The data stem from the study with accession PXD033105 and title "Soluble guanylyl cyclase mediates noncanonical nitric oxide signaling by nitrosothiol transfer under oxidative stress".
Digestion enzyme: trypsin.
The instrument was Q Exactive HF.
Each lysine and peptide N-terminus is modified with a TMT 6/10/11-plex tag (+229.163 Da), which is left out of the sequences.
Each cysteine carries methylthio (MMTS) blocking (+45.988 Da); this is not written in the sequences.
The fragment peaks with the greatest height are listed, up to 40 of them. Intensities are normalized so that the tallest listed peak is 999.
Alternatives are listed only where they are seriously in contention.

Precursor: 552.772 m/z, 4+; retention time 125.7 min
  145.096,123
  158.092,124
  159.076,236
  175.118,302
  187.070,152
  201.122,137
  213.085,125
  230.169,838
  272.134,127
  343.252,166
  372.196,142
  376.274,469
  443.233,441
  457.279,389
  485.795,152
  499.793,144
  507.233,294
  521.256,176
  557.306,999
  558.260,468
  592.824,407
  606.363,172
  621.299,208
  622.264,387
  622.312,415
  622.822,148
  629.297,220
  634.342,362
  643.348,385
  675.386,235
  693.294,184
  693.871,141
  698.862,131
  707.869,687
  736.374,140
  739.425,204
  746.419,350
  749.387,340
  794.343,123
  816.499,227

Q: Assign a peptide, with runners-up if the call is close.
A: {"LQRELEDATETADAM(+15.99)NR": "very high, 99%"}

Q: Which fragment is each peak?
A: 158.092 y1-NH3 | 159.076 internal-DA-CO | 175.118 y1 | 187.070 internal-DA | 230.169 intact tag | 272.134 y2-NH3 | 343.252 b1 | 372.196 y3-CH4SO | 443.233 y4-CH4SO | 499.793 b6^2 | 507.233 y4 | 557.306 b7^2 | 558.260 y5-CH4SO | 592.824 b8^2 | 622.264 y5 | 629.297 y6-CH4SO | 634.342 b9-H2O^2 | 643.348 b9^2 | 693.294 y6 | 698.862 b10-H2O^2 | 707.869 b10^2 | 739.425 b4-NH3 | 749.387 b11-H2O^2 | 794.343 y7

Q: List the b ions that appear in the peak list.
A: b1, b6, b7, b8, b9 and b10.

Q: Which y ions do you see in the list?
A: y1, y4, y5, y6 and y7.

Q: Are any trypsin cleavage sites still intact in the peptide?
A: n = 1; after R3.

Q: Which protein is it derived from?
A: Myosin-9 (Myh9, Q8VDD5, Mus musculus), residues 1896 to 1912; the same sequence is also encoded elsewhere (other genes: 1).